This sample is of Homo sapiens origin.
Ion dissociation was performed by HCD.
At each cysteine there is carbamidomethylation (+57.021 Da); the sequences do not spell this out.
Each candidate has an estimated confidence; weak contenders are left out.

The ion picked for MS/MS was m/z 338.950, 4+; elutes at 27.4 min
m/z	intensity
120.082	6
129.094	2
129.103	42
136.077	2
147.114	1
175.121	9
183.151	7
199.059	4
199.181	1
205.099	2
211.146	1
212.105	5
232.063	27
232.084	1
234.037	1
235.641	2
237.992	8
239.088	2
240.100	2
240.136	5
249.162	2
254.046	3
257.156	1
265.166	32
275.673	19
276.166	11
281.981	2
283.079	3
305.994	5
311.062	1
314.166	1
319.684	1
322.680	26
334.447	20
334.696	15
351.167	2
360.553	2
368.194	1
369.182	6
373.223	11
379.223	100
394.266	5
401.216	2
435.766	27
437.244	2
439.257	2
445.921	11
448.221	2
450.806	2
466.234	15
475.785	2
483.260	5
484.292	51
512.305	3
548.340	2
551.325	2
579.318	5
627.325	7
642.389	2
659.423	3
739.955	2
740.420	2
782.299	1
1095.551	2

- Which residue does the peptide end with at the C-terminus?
  Arginine, R.

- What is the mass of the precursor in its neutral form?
  The value is 1351.771 Da, the product of (m/z − 1.00728) and 4.

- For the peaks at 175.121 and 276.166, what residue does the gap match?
  gap=101.045; residue=threonine (T); residue mass=101.048

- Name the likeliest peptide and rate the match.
  #1 QEKPILDRPTR (0.99)

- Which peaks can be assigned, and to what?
  379.223 y6^2 | 484.292 y8^2 | 265.166 y4^2 | 435.766 y7^2 | 322.680 y5^2 | 334.447 parent-H2O^4 | 334.696 parent-NH3^4 | 466.234 b4-NH3 | 373.223 y3 | 276.166 y2 | 175.121 y1 | 627.325 y5-NH3 | 183.151 int. PI-CO | 369.182 b3-NH3 | 483.260 b4 | 579.318 b5-NH3 | 548.340 y9^2 | 240.100 b2-H2O | 439.257 int. PILD | 368.194 b3-H2O | 211.146 int. PI | 314.166 y5-NH3^2

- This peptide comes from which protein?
  SUZ RNA-binding domain-containing (SZRD1, Q7Z422), residues 112 to 122.

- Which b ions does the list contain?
  b4.

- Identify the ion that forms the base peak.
  m/z 379.223 is assigned as y6^2, that is, the last 6 residues (LDRPTR), charge 2+.